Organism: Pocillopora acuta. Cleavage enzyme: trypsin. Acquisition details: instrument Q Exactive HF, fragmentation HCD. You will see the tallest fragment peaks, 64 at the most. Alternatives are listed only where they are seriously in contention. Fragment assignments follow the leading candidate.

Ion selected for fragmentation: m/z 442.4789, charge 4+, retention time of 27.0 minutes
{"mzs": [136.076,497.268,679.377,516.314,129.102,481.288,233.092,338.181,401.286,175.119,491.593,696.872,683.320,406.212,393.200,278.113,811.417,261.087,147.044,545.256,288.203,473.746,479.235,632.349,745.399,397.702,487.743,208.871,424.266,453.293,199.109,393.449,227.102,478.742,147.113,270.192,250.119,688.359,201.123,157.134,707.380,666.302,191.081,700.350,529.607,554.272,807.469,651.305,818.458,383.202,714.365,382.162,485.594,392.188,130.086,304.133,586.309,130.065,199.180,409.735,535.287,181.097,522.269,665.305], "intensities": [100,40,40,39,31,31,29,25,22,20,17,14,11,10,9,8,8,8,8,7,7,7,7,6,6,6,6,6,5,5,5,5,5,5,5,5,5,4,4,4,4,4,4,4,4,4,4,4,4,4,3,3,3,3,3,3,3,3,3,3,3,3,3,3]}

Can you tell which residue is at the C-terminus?
Arginine [R].

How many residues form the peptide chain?
It has 13 residues.

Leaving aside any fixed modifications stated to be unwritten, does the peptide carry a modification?
No, nothing to report.

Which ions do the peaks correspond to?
{"175.119": "y1", "288.203": "y2", "401.286": "y3", "516.314": "y4", "679.377": "y5", "807.469": "y6", "632.349": "y9(2+)", "696.872": "y10(2+)", "745.399": "y11(2+)", "497.268": "y11(3+)", "535.287": "y12(3+)", "278.113": "b2", "270.192": "y2-18", "688.359": "y10-17(2+)", "261.087": "b2-17", "250.119": "a2", "199.109": "PE-28 internal", "227.102": "PE internal", "383.202": "PER internal", "811.417": "PERWNK internal", "136.076": "immonium Y"}

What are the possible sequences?
  YNPERWNKYDLIR 99%

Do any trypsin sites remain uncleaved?
The sequence shows 2: after R5 and K8.

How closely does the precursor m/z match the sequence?
The calculated m/z equals 442.4798; accordingly, the error equals -2.0 ppm.

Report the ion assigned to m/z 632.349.
You are looking at y9(2+) at m/z 632.349, which corresponds to the last 9 residues (RWNKYDLIR), charge 2+.

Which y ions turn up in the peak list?
y1, y2, y3, y4, y5, y6, y9, y10, y11 and y12.